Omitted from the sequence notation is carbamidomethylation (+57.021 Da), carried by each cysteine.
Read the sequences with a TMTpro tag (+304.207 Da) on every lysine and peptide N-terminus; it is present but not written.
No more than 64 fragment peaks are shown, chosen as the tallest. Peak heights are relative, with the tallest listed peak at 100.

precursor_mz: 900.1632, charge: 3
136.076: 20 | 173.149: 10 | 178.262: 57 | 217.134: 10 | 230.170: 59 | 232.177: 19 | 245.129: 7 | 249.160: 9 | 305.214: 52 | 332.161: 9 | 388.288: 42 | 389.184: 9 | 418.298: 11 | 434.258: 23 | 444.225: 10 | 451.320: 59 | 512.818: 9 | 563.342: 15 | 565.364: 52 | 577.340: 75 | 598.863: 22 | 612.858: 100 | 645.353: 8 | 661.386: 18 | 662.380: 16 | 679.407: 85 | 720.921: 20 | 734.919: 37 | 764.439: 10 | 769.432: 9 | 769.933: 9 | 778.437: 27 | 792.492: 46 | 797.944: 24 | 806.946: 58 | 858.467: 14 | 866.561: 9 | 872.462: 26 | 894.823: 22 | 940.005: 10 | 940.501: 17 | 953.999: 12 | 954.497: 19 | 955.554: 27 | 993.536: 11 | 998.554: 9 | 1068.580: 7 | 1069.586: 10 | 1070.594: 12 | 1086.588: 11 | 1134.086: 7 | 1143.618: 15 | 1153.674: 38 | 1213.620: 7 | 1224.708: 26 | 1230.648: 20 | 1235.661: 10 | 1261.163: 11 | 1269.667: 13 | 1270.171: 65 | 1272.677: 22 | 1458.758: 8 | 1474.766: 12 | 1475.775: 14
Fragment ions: [(136.076, "immonium Y"), (217.134, "internal PF-CO"), (245.129, "internal PF"), (305.214, "cleaved tag"), (332.161, "internal PFS"), (389.184, "internal PFSG"), (434.258, "b1+"), (451.320, "y1+"), (512.818, "b4++"), (565.364, "y2+"), (577.340, "b5++"), (612.858, "b6++"), (661.386, "b7++"), (662.380, "y3-NH3+"), (679.407, "y3+"), (734.919, "b8++"), (769.432, "b9-H2O++"), (769.933, "b9-H2O++ iso1"), (778.437, "b9++"), (792.492, "y4+"), (797.944, "b10-H2O++"), (806.946, "b10++"), (866.561, "b2+"), (872.462, "b11++"), (953.999, "b12++"), (954.497, "b12++ iso1"), (955.554, "y5+"), (1086.588, "y6+"), (1143.618, "y7+"), (1153.674, "b5+"), (1213.620, "y8-NH3+"), (1224.708, "b6+"), (1230.648, "y8+"), (1474.766, "y10+"), (1475.775, "y10+ iso1")]
Call: EKGTEAPFSGMYLNNK [confident, 99%]
Elemental formula: C102[13C]21H195N23[15N]6O35S
Calculated mass: 2697.4618 Da
Mass error: +2.2 ppm
Matched intensity: 65%
From protein: Methionine-R-sulfoxide reductase B2, mitochondrial (Msrb2, Q78J03)
Protein positions: 61-76
Measured neutral mass: 2697.468 Da
Residues the ladder does not order: G3-T4

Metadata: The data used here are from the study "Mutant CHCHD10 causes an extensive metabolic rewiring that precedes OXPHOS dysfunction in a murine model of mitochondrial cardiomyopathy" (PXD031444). Organism: Mus musculus. Conditions of this sample: material: heart. Peptides were generated by digestion with trypsin. How were the spectra acquired? On Orbitrap Fusion Lumos, using HCD.